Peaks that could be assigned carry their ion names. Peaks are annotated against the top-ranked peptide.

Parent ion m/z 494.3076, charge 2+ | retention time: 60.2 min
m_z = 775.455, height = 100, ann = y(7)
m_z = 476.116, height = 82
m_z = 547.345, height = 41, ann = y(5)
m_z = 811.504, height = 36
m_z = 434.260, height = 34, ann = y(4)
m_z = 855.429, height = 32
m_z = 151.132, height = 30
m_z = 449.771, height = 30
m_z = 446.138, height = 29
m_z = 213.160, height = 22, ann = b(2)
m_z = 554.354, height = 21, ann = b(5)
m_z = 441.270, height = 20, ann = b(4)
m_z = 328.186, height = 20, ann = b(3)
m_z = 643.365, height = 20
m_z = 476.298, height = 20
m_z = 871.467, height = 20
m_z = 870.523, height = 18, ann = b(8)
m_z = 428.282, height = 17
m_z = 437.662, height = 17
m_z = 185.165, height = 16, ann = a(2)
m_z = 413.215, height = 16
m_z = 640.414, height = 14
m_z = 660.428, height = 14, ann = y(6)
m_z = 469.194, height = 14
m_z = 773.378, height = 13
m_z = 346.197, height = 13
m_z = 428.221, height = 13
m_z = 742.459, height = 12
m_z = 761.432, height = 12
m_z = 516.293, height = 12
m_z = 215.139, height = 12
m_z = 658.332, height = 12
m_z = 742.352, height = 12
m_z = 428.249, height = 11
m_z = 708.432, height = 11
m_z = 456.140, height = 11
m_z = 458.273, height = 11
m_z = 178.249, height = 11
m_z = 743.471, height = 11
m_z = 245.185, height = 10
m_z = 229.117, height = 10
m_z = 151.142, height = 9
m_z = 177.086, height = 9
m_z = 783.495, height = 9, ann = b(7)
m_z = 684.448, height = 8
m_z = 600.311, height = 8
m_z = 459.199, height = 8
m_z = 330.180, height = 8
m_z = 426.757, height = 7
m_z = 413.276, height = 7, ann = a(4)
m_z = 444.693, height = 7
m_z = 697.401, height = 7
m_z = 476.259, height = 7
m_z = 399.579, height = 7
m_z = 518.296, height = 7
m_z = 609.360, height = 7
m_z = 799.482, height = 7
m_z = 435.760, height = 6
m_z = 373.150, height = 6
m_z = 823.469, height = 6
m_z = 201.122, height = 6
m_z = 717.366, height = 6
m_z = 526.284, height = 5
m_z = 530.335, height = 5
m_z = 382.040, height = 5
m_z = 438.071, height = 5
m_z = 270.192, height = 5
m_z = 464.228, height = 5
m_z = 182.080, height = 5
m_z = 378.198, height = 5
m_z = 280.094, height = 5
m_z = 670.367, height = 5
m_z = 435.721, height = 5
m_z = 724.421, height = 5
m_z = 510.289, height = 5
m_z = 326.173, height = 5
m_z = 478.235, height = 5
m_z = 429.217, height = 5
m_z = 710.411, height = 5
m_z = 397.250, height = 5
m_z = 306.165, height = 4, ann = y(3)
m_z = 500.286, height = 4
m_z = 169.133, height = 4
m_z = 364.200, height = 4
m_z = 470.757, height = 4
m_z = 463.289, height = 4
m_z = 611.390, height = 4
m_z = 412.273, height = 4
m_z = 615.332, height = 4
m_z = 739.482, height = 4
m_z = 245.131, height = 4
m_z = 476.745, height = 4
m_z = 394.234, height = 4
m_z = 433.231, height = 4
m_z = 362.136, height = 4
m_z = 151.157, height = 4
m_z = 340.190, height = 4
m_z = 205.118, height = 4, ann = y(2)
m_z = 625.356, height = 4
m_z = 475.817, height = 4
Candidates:
1. VLDLLKTSV, probability 99%
Modifications: none | Error: -0.6 ppm | Explained intensity: 27% | Bond coverage: 7 of 8 | Protein match: Fanconi anemia group I protein (FANCI, Q9NVI1) | Protein positions: 326-334 | Taxon: Homo sapiens | Measured neutral mass: 986.601 Da | Order not shown by the fragments: V1-L2

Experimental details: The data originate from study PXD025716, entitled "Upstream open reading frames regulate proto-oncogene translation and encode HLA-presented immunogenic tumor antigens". Sample organism: Homo sapiens. The sample: material: CD34-enriched hematopoietic progenitor cells from mobilized blood; clinical group: benign (no hematological malignancy); extract: HLA class I peptides (W6/32 immunoaffinity); method: nano-LC-MS/MS, Orbitrap Fusion Lumos, CID, positive. The peptides were analyzed without enzymatic digestion. Fragmentation method: CID.